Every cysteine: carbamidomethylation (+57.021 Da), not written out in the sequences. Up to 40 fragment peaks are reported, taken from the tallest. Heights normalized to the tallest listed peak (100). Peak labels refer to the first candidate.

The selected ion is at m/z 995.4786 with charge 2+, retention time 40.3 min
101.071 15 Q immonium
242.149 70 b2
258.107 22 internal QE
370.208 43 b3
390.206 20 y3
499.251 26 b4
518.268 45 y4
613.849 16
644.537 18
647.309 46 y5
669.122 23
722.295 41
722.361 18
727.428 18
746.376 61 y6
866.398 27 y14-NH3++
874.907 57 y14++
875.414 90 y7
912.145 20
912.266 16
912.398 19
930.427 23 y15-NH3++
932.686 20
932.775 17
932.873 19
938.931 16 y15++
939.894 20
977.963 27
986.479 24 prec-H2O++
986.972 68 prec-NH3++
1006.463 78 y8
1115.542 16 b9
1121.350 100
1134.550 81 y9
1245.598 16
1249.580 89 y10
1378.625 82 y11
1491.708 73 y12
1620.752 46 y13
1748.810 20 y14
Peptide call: LQQELEDKMEVEQQSR
Confidence: confident
Formula: C81H136N24O32S
Calculated monoisotopic mass: 1988.9473 Da
Share of listed intensity explained: 74%
Cleavages seen: 13 of 15
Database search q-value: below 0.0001
Protein match: Unconventional myosin-XVIIIa (Myo18a, Q9JMH9)
Position in protein: 1385-1400
Precursor neutral mass: 1988.943 Da
Residues the ladder does not order: Q14-R16

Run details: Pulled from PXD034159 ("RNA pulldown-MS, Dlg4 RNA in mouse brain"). Species sampled: Mus musculus. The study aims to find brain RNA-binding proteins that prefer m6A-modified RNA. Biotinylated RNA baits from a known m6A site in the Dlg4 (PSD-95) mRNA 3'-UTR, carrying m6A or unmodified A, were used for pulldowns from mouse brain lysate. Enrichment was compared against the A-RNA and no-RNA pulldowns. Recorded for this sample: material: brain lysate; extract: RNA pulldown eluate (biotin elution). The protein sample was treated with trypsin for digestion. Instrument of acquisition: Q Exactive HF.